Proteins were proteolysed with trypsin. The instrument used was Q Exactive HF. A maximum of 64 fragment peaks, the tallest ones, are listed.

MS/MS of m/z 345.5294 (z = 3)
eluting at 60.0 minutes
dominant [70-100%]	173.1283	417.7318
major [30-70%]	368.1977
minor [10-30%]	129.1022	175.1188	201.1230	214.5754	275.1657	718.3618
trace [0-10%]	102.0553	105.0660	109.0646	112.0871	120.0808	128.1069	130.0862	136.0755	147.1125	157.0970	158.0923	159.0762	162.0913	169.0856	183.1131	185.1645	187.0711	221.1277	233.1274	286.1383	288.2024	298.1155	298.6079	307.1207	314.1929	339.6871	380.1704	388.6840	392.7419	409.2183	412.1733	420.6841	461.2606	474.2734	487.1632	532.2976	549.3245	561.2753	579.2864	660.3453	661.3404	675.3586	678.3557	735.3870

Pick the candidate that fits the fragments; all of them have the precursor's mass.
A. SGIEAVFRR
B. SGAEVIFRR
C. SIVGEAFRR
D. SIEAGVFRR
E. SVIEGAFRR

C

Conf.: 99%
Ion assignments:
mz,ion
102.06,imm. E
112.09,imm. R-NH3
120.08,imm. F
129.10,int. VG-CO
157.10,int. VG
158.09,y1-NH3
159.08,int. GE-CO
173.13,a2
175.12,y1
183.11,b2-H2O
187.07,int. GE
201.12,b2
275.17,y4²⁺
286.14,int. VGE
314.19,y2-NH3
339.69,y5²⁺
368.20,y6²⁺
409.22,y7-NH3²⁺
417.73,y7²⁺
461.26,y3-NH3
474.27,y8²⁺
532.30,y4-NH3
549.32,y4
661.34,y5-NH3
718.36,y6-NH3
735.39,y6